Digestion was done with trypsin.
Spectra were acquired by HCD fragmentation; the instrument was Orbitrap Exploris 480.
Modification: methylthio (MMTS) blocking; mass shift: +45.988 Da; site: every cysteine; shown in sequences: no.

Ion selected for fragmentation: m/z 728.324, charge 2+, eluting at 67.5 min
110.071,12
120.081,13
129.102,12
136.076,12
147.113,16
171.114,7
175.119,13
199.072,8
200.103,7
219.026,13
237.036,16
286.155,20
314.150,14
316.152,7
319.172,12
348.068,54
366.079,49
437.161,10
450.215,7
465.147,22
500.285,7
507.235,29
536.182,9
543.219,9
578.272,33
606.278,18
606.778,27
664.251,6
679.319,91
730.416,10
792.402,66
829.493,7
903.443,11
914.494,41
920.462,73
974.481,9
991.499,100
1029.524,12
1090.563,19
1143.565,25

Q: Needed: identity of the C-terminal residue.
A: R, arginine.

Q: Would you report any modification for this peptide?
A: No, there is none to report.

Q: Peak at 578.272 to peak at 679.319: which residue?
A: The residue mass of threonine (T) is 101.048, which matches the gap of 101.047.

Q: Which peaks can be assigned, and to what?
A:
mz,ion
171.114,internal-VA
175.119,y1
200.103,internal-AQ
219.026,b2-H2O
237.036,b2
316.152,internal-SEV
319.172,y3
348.068,b3-H2O
366.079,b3
450.215,y4
465.147,b4
507.235,y5
536.182,b5
578.272,y6
679.319,y7
792.402,y8
903.443,y9-NH3
920.462,y9
974.481,y10-NH3
991.499,y10
1090.563,y11

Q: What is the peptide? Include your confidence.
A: CSEVAQLTAGMSGR
P(correct): 0.99

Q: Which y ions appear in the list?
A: y1, y3, y4, y5, y6, y7, y8, y9, y10 and y11.